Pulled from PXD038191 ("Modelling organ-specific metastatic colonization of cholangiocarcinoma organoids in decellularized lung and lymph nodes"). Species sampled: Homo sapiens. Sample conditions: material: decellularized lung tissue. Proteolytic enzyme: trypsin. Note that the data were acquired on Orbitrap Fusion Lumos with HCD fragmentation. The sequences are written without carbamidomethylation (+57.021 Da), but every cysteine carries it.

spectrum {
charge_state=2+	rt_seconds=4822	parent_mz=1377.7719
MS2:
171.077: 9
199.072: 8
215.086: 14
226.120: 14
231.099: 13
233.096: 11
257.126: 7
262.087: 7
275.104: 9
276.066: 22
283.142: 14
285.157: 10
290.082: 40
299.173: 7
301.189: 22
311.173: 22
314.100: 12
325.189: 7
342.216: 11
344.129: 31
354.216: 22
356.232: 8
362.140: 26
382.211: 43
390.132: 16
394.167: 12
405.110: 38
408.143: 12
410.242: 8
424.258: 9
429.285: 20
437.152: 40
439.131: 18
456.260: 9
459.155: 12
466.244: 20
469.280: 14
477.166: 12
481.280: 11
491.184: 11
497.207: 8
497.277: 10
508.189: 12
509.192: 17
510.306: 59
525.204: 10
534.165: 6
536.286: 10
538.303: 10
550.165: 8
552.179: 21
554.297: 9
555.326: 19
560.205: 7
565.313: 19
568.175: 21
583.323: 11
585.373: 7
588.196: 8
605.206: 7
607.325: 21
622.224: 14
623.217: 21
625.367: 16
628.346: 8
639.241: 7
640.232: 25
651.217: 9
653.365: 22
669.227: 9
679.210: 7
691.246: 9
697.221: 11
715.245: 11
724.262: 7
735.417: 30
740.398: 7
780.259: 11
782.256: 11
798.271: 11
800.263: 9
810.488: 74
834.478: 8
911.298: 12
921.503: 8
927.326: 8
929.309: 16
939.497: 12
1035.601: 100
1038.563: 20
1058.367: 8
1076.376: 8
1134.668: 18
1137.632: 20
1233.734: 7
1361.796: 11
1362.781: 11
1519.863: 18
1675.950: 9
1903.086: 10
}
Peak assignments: 226.120 is int PGA, 257.126 is b4, 283.142 is int QPG, 285.157 is int GLGG, 299.173 is int GAGL, 301.189 is y3, 325.189 is int VPQ, 356.232 is int AGVK, 382.211 is int PGAGV, 424.258 is int VVPQ, 429.285 is y4, 466.244 is b7-H2O, 497.277 is int P[Oxidation]GVGGL, 510.306 is int PGAGVK, 555.326 is a8, 565.313 is b8-H2O, 583.323 is b8, 585.373 is y6, 810.488 is y9, 1035.601 is y11, 1134.668 is y12, 1233.734 is y13, 1361.796 is y15, 1519.863 is y17, 1675.950 is y19, 1903.086 is y22
Candidate: AGAGLGGVP[Oxidation]GVGGLGVSAGAVVPQPGAGVKPGK
Estimated confidence: 0.40
Alternatives: anything else [0.60]
Measured neutral mass: 2753.529 Da